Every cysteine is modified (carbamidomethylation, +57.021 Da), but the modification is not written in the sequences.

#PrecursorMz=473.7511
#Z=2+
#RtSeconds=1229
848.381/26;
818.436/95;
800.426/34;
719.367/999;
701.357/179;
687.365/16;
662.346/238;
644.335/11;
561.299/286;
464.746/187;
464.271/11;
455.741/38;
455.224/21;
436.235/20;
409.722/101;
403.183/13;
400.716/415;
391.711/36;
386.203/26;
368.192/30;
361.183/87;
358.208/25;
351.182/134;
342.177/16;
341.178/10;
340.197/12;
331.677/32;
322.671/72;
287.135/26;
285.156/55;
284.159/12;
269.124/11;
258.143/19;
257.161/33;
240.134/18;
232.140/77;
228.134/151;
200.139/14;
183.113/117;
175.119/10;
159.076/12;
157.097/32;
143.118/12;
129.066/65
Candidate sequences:
* GAVGTSLEGR, confident, 99%
Formula: C38H67N13O15; Monoisotopic mass: 945.4880 Da; Matched intensity: 91%; Stretches of unproven order: G1-A2, S6-L7
Ion assignments: 719.37 -> y7; 400.72 -> y8-H2O²⁺; 561.30 -> y5; 662.35 -> y6; 464.75 -> parent-H2O²⁺; 701.36 -> y7-H2O; 228.13 -> b3; 351.18 -> y7-H2O²⁺; 409.72 -> y8²⁺; 818.44 -> y8; 361.18 -> y3; 232.14 -> y2; 322.67 -> y6-H2O²⁺; 129.07 -> b2; 285.16 -> b4; 800.43 -> y8-H2O; 257.16 -> a4; 157.10 -> int(VG); 331.68 -> y6²⁺; 368.19 -> b5-H2O; 386.20 -> b5; 358.21 -> a5; 455.22 -> b6-H2O; 436.24 -> y9-H2O²⁺; 258.14 -> int(VGT); 240.13 -> int(VGT-H2O); 200.14 -> a3; 159.08 -> int(GT); 644.34 -> y6-H2O; 175.12 -> y1

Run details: Experimental condition: run type: standard. Peptide fragmentation: HCD. Sample: chemically synthesised peptides.